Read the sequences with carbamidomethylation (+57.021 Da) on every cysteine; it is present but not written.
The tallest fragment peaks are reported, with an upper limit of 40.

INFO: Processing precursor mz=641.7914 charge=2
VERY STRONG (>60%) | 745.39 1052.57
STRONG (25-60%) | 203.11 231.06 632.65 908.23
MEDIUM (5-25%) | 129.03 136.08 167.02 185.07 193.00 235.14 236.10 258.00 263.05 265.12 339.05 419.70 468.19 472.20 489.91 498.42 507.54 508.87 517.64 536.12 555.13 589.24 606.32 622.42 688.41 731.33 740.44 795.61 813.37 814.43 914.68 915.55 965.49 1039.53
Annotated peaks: 185.07 (y1 +R[Label:13C(6)15N(4)]) | 472.20 (y4 +SSL) | 688.41 (y6 +SE) | 745.39 (y7 +G) | 908.23 (y8 +Y) | 965.49 (y9 +G) | 1052.57 (y10 +S) | 231.06 (b2 +TE) | 167.02 (y1-H2O) | 203.11 (a2) | 632.65 (precursor-H2O++) | 136.08 (imm(Y))
Putative peptide: TESGYGSESSLR[Label:13C(6)15N(4)] [0.99]
Modifications: a heavy SILAC label on R12; Chemical formula: C45[13C]6H81N11[15N]4O23; Calculated mass: 1281.5712 Da; Precursor error: -2.3 ppm; Matched intensity: 53%; Protein match: Ceramide transfer protein (CERT1, Q9Y5P4); Organism: Homo sapiens; Stretches of unproven order: T1-E2, S7-E8, S9-L11

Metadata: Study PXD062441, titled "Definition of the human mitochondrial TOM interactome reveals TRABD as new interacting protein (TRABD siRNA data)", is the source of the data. Material from Homo sapiens was analysed. Sample details: strain: HEK293 Flp-In T-REx; material: whole cell lysate; medium: SILAC DMEM high glucose with 10% dialyzed FBS; time: 72 h after siRNA transfection; silac mix: TRABD siRNA versus non-targeting siRNA. Digest: trypsin. Measured on Orbitrap Ascend (HCD). Fragment masses are of low resolution, good to about 0.5 m/z.